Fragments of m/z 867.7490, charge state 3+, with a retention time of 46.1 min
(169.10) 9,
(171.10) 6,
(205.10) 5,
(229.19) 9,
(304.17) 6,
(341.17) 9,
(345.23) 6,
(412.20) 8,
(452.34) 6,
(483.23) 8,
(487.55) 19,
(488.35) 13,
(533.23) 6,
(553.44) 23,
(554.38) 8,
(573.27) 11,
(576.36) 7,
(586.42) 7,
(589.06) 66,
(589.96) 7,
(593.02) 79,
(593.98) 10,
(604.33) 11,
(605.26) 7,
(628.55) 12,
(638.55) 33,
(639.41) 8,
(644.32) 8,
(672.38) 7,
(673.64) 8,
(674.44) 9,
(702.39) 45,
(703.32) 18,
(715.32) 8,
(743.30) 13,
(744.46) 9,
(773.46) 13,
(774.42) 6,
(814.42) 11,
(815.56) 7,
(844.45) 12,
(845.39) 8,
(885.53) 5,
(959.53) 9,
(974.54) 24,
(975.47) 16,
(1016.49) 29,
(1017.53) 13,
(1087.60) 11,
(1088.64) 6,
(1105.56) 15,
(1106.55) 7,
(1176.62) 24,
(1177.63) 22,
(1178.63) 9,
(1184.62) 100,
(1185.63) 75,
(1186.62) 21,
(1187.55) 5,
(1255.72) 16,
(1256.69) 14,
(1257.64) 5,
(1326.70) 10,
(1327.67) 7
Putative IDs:
* FGVSAAAPMAAMAVAAPAGDAAPAEEEK (99%)
Calculated monoisotopic mass: 2600.2251 Da | Mass error: +0.0 ppm | Intensity explained: 75% | Bond coverage: 17 of 27 | From protein: Large ribosomal subunit protein bL12 (rplL, Q727C8) | Species: Nitratidesulfovibrio vulgaris | Order taken from the database: F1-G2, S4-A6, P8-A10, P23-K28
Matched peaks:
b2: 205.10
b3: 304.17
b10^2: 452.34
b6: 533.23
b12^2: 553.44
a7: 576.36
b7-18: 586.42
b13^2: 589.06
y12^2: 593.02
b7: 604.33
y13^2: 628.55
b14^2: 638.55
y6: 702.39
y6 isotope: 703.32
y7: 773.46
y7 isotope: 774.42
y17^2 or b9-18: 814.42
y8: 844.45
y8 isotope: 845.39
y9: 959.53
b11: 974.54
b11 isotope: 975.47
y10: 1016.49
y10 isotope: 1017.53
y11: 1087.60
y11 isotope: 1088.64
b12: 1105.56
b12 isotope: 1106.55
b13: 1176.62
b13 isotope: 1177.63
y12: 1184.62
y12 isotope: 1185.63
y13: 1255.72
y13 isotope: 1256.69
y14: 1326.70
y14 isotope: 1327.67

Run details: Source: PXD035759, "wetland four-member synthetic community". The sample: organism: Ruminiclostridium cellulolyticum + Desulfovibrio vulgaris + Methanospirillum hungatei + Methanosaeta concilii; strain: H10 + Hildenborough + JF-1 + GP6; material: cells (quad-culture cell pellet); medium: modified VM medium with 10 g/L cellulose. The protein sample was treated with trypsin for digestion. Fragmentation by HCD; spectra measured on LTQ Orbitrap Elite. Expect fragment mass errors of up to 0.5 m/z.